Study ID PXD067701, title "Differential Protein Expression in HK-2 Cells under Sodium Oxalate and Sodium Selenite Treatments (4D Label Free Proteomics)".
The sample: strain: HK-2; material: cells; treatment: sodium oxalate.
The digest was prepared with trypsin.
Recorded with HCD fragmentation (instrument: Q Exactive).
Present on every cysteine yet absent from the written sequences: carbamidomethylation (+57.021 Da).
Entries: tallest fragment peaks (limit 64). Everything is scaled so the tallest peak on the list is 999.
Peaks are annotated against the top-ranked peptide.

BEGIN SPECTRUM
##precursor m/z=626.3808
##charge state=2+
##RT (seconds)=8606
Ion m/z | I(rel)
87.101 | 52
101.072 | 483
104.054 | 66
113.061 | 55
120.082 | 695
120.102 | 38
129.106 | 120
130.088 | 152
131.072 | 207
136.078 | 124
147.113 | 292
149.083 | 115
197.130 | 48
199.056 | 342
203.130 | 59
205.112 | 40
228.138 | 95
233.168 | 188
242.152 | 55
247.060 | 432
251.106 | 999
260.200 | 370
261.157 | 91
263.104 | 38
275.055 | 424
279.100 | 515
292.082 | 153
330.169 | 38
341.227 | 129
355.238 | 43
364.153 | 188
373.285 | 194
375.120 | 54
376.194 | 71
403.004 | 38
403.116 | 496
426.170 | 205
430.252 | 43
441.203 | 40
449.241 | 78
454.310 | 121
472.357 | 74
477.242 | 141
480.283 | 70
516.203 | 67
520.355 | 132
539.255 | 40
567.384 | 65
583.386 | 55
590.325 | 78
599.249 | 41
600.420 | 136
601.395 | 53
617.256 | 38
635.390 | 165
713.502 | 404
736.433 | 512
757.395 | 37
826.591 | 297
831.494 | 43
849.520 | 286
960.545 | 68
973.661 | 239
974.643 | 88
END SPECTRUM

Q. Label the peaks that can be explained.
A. immonium Q (101.072), immonium F (120.082), y1-NH3 (130.088), immonium Y (136.078), y1 (147.113), int QV (228.138), int LQ (242.152), a2 (251.106), y2 (260.200), b2 (279.100), int LLQ (355.238), y3 (373.285), b3 (426.170), int LLQV (454.310), y4 (472.357), b4 (539.255), y5-NH3 (583.386), y5 (600.420), y6 (713.502), y7 (826.591), y8 (973.661)

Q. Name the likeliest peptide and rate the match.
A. DYFLLQVLLK
Posterior probability: 0.99

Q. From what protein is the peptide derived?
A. SUMO-activating enzyme subunit 1 (SAE1, Q9UBE0), residues 239 to 248.